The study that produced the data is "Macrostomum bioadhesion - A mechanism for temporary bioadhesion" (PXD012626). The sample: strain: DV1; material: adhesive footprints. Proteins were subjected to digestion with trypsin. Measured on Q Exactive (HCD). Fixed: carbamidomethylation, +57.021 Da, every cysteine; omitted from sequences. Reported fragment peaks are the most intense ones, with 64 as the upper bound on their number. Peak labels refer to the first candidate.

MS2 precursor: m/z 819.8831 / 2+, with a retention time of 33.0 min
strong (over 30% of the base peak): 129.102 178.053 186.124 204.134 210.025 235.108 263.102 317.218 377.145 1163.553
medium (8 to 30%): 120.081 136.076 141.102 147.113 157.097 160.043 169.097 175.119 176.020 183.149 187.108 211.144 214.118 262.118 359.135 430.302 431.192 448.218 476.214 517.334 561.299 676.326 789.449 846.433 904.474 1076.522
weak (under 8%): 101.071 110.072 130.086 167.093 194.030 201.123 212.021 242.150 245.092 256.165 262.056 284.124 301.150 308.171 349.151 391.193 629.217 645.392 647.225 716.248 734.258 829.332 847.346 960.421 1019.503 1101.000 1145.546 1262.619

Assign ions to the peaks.
147.11: y1 +K
204.13: y2 +G
317.22: y3 +I
430.30: y4 +I
517.33: y5 +S
645.39: y6 +Q
789.45: y8 +GS
904.47: y9 +D
1019.50: y10 +D
1076.52: y11 +G
1163.55: y12 +S
1262.62: y13 +V
263.10: b2 +DF
377.15: b3 +N
476.21: b4 +V
129.10: y1-H2O
130.09: y1-NH3
186.12: y2-H2O
187.11: y2-NH3
1145.55: y12-H2O
245.09: b2-H2O
359.14: b3-H2O
235.11: a2
349.15: a3
448.22: a4
201.12: int(SI)
214.12: int(NV)
262.12: int(FN)
301.15: int(NVS)
101.07: imm Q
120.08: imm F

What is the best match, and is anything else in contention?
DFNVSGDDGSQSIIGK [secure, 99%]

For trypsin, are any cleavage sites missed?
None.

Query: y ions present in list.
y1, y2, y3, y4, y5, y6, y8, y9, y10, y11, y12 and y13.

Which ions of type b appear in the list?
b2, b3 and b4.